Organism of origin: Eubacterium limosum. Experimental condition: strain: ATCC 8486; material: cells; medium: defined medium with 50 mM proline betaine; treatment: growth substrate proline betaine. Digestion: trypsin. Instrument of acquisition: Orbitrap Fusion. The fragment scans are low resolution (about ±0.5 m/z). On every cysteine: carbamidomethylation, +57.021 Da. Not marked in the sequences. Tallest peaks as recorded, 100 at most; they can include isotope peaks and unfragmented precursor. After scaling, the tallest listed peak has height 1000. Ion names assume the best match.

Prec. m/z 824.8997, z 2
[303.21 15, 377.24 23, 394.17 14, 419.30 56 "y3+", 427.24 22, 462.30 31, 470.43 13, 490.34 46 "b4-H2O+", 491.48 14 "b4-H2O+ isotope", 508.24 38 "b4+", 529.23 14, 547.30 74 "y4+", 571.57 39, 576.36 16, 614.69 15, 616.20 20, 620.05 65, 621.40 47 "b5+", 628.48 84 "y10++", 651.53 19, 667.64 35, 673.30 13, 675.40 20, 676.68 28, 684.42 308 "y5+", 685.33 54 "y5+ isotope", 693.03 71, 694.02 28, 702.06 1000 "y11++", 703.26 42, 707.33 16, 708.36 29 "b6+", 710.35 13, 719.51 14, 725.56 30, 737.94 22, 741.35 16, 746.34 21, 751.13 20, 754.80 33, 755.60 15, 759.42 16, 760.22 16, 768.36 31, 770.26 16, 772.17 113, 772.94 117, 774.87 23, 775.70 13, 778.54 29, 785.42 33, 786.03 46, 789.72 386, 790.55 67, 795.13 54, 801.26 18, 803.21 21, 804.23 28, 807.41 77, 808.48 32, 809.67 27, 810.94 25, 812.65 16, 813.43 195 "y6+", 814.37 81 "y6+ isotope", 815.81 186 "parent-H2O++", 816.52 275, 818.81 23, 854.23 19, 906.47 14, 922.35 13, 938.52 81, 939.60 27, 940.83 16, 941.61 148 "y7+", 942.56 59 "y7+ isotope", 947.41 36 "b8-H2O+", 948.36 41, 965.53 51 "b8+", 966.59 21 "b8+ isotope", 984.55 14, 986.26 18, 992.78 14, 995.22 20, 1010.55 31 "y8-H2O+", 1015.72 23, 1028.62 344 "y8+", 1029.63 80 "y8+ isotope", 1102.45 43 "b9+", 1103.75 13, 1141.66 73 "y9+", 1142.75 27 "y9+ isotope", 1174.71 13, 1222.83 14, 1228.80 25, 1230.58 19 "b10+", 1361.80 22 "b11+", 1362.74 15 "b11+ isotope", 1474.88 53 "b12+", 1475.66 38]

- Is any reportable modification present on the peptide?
  No, nothing to report.

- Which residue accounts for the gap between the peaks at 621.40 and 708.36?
  The spacing of 86.96 matches serine (S), whose residue mass is 87.03.

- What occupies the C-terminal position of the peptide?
  The residue is arginine (R).

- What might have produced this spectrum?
  MDFNLSKEHQMLR (high)